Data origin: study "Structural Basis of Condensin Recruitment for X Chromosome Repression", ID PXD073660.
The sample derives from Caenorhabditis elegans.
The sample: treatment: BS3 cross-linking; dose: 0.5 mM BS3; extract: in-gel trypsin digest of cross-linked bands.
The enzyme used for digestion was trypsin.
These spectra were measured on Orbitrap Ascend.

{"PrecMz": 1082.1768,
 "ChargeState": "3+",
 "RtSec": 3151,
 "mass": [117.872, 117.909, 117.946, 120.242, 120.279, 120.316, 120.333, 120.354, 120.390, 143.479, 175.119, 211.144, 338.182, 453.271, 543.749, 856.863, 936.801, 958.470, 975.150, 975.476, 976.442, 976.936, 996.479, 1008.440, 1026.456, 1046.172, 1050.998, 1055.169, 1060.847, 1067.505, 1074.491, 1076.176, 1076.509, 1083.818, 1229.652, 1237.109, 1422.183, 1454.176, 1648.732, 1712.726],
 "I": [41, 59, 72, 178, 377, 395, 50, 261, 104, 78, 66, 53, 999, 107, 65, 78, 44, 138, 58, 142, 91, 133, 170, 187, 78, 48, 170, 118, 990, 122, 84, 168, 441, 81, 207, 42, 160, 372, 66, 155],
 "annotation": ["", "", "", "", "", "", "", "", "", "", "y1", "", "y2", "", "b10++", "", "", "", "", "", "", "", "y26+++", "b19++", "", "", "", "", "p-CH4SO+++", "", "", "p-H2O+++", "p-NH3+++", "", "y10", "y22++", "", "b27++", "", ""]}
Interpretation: AADDRNETGRPATPTM(ox)EADKTLTSVFDYR, 60%